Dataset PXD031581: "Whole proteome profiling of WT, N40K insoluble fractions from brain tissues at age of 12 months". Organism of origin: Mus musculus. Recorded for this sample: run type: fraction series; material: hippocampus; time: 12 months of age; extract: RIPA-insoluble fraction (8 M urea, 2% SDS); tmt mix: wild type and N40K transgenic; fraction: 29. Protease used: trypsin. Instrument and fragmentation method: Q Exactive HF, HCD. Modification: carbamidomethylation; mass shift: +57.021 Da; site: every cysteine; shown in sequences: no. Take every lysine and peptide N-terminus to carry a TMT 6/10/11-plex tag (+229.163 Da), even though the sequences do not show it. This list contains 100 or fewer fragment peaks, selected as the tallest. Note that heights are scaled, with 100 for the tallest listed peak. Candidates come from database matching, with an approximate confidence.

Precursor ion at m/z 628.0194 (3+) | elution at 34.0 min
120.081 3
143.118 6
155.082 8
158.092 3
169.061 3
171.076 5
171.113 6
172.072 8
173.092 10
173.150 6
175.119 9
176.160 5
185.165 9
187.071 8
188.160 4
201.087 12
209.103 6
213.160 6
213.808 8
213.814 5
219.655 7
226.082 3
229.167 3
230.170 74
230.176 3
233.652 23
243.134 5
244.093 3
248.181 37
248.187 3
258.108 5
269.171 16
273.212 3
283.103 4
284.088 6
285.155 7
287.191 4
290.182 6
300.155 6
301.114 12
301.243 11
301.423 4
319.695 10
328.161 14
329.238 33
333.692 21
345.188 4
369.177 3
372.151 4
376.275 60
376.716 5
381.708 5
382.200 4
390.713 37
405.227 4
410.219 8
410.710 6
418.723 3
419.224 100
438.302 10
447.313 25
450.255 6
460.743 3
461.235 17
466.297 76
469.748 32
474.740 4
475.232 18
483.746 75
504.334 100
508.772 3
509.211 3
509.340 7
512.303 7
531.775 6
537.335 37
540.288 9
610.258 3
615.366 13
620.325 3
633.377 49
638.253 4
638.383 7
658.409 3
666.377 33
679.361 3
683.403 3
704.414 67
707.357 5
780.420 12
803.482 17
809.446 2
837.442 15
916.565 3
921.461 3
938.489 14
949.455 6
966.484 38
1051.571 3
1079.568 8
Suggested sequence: VHAENGELVAEGAK
Chance of being right: 99%
Mods: only the fixed ones; Molecular formula: C76[13C]8H138N20[15N]2O26; Precursor error: +0.1 ppm; Explained intensity: 81%; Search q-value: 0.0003; Source protein: Dihydropyrimidinase-related protein 5 (Dpysl5, Q9EQF6); Protein positions: 190-203; Order taken from the database: none
Peak labels:
143.118	int(VA-CO)
169.061	int(GE-H2O)
171.113	int(VA)
172.072	int(NG)
173.092	int(AE-CO)
185.165	int(LV-CO)
187.071	int(GE)
201.087	int(AE)
209.103	int(HA)
213.160	int(LV)
226.082	int(EN-H2O)
230.170	cleaved tag
233.652	b2++
243.134	int(EL)
244.093	int(EN)
258.108	int(AEG)
269.171	b3++
283.103	int(ENG-H2O)
300.155	int(GEL)
301.114	int(ENG)
301.243	a1
329.238	b1
333.692	b4++
372.151	int(AENG)
376.275	y1
381.708	b5-H2O++
382.200	b5-NH3++
390.713	b5++
410.219	b6-H2O++
410.710	b6-NH3++
419.224	b6++
438.302	a2
447.313	y2
466.297	b2
474.740	b7-H2O++
475.232	b7-NH3++
483.746	b7++
504.334	y3
509.340	a3
531.775	b8-NH3++
537.335	b3
540.288	b8++
615.366	y4-H2O
633.377	y4
638.383	a4
666.377	b4
704.414	y5
780.420	b5
803.482	y6
809.446	a6
837.442	b6
916.565	y7
938.489	a7
949.455	b7-NH3
966.484	b7
1051.571	a8
1079.568	b8